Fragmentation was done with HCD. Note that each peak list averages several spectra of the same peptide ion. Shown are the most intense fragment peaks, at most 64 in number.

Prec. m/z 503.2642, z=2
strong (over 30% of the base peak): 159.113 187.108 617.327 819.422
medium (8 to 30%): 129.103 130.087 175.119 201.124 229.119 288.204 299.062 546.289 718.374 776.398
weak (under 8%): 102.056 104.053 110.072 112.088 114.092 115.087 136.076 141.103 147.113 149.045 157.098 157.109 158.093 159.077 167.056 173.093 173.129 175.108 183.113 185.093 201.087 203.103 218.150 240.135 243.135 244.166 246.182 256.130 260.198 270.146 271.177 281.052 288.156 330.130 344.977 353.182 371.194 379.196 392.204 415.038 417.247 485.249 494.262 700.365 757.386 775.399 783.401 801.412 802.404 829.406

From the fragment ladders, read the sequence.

Given a precursor m/z of 503.2642 and a charge of 2+, the neutral mass equals 1004.514 Da.

y series | from C-terminus | start H2O + H+ (19.018):
y1 175.119: +156.101 = R
y2 288.204: +113.085 = L/I
y3 417.247: +129.043 = E
y4 546.289: +129.042 = E
y5 617.327: +71.038 = A
y6 718.374: +101.047 = T
y7 819.422: +101.048 = T
What remains between the final y ion and the whole peptide (MH+)? 186.10 = possibly W, or S + V (order not shown)

The b series is read from the N-terminus and starts from a proton (1.007):
b2 187.108: +186.101 = possibly S + V (order not shown)
b3 288.156: +101.048 = T

Combined: [186.101]TTAEELR. These steps give only the mass of each gap. L stands for leucine or isoleucine, which have the same mass.

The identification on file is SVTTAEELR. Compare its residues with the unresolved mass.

SV accounts for the 186.101 gap (calc. 186.100).
Total: 1004.514 Da calculated, 1004.514 Da from the precursor.

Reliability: 0.99
Ions assigned: 159.113 a2, 819.422 y7, 617.327 y5, 187.108 b2, 718.374 y6, 201.124 VT internal, 175.119 y1, 288.204 y2, 546.289 y4, 175.108 TT-CO internal, 417.247 y3, 185.093 TT-H2O internal, 203.103 TT internal, 158.093 y1-NH3, 288.156 b3, 173.129 VT-CO internal, 801.412 y7-H2O, 112.088 R-NH3 immonium, 271.177 y2-NH3, 270.146 b3-H2O, 371.194 b4-H2O, 183.113 VT-H2O internal, 173.093 TA internal, 330.130 AEE internal, 494.262 p-H2O 2+, 102.056 E immonium, 802.404 y7-NH3, 243.135 EL internal, 700.365 y6-H2O, 201.087 AE internal, 157.109 y1-H2O